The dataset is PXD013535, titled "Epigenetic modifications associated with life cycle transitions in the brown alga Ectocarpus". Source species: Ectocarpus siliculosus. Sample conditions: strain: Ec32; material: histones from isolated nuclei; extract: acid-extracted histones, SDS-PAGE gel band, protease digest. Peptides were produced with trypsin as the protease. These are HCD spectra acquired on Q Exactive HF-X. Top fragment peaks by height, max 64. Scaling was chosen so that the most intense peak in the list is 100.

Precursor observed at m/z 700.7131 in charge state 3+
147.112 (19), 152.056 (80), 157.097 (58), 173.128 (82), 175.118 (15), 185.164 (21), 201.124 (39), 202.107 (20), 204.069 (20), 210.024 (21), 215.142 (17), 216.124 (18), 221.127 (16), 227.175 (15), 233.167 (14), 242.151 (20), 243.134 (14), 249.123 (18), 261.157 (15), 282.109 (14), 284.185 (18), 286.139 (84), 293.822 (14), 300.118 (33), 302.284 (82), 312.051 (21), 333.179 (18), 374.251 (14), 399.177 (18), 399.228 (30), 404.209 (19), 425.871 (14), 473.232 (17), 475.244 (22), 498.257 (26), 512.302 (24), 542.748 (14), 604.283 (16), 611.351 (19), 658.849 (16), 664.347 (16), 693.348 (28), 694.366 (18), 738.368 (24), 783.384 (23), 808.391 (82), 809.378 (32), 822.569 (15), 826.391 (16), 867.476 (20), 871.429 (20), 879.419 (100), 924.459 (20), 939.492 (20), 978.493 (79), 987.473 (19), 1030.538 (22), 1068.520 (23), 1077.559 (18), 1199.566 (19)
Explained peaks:
  147.112 y1
  157.097 b2
  201.124 y2-NH3
  282.109 internal PSD-H2O
  286.139 b3
  300.118 internal PSD
  333.179 y3
  399.228 b4
  404.209 y4
  475.244 y5
  498.257 internal PSDVV
  512.302 b5
  693.348 y7
  738.368 y15++
  808.391 y8
  879.419 y9
  978.493 y10
  1077.559 y11
Suggested sequence: GVEIILPSDVVVADAFAADAK
How sure: 99%
Elemental formula: C95H154N22O31; Error: +1.2 ppm; Bond coverage: 14 of 20; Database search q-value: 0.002; From protein: Phosphoglycerate kinase (Esi_0151_0005, D8LFP9); Position in protein: 305-325; Taxon: Ectocarpus siliculosus; Specificity: one end was not made by the enzyme